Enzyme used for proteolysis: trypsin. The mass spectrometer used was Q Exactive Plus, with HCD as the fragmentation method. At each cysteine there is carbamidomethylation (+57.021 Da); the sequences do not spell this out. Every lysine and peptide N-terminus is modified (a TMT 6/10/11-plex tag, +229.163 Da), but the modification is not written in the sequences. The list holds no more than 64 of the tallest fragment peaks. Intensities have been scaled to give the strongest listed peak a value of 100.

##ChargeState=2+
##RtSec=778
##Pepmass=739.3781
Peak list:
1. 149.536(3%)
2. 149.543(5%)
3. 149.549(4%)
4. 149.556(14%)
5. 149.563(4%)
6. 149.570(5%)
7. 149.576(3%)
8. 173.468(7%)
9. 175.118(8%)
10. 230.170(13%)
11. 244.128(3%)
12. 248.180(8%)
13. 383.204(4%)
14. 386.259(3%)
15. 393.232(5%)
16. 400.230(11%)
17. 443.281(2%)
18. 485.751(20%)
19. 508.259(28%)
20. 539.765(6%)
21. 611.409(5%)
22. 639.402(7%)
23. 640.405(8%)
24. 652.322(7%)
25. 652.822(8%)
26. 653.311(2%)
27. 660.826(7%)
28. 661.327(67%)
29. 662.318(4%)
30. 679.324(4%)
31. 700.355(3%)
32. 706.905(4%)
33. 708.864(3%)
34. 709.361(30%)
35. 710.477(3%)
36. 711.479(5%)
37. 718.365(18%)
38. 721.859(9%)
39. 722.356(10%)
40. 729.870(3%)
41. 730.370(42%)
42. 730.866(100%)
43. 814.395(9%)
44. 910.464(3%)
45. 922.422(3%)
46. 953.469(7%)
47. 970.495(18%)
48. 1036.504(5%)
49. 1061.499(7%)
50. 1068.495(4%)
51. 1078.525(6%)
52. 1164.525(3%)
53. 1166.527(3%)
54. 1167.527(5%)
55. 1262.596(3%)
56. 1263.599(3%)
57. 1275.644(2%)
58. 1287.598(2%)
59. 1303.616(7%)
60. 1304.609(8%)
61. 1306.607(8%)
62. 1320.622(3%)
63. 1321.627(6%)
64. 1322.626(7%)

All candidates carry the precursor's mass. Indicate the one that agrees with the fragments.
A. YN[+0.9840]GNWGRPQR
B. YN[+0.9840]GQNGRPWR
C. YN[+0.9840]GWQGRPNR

Final answer: A, YN[+0.9840]GNWGRPQR. The b and y ions that match come to 11 for A, 7 for B and 7 for C.

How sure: 0.99
Ion assignments:
175.118 → y1
230.170 → tag ion
383.204 → y3-NH3
393.232 → b1
400.230 → y3
485.751 → y8(2+)
508.259 → b2
539.765 → b7(2+)
652.322 → b9(2+)
652.822 → b9(2+)+i
679.324 → b4
730.370 → parent-H2O(2+)
730.866 → parent-NH3(2+)
922.422 → b6
953.469 → y8-NH3
970.495 → y8
1061.499 → b7-NH3
1068.495 → y9-NH3
1078.525 → b7